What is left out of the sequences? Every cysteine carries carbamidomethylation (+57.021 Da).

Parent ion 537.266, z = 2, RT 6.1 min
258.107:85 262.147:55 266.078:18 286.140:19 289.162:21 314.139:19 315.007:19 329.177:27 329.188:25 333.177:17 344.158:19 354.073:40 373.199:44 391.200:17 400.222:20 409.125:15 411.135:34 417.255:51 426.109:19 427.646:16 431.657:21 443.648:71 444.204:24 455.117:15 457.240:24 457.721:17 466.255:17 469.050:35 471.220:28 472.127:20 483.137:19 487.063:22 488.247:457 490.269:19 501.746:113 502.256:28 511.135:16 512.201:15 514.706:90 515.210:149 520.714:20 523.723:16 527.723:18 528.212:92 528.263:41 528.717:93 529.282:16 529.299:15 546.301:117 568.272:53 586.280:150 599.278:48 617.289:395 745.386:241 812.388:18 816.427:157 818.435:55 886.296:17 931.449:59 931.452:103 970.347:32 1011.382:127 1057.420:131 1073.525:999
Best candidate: AADAKEPESR
Confidence: 0.99
Competing matches: none found
Mods: none
Elemental formula: C43H72N14O18
Backbone bonds with an ion: 8 of 9
Protein match: Membrane alanine aminopeptidase (CCNA_01202, A0A0H3C5Y0)
Position in protein: 618-627
Organism: Caulobacter vibrioides
Order not fixed by the main ion series: S9-R10
Explained peaks: parent (1073.525) | y4 (488.247) | y5 (617.289) | y6 (745.386) | y7 (816.427) | b6 (586.280) | y9^2+ (501.746) | b3 (258.107) | y8 (931.449) | y2 (262.147) | b6-H2O (568.272) | y5-H2O (599.278) | y6^2+ (373.199) | parent-H2O^2+ (528.263) | y4-NH3 (471.220) | b5 (457.240) | b8 (812.388) | y8-NH3^2+ (457.721) | y3 (391.200)

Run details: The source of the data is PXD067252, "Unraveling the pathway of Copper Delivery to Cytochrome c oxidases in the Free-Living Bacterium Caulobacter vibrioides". The sample was sourced from Caulobacter vibrioides NA1000. Enzyme used for proteolysis: trypsin. These spectra were measured on timsTOF Pro.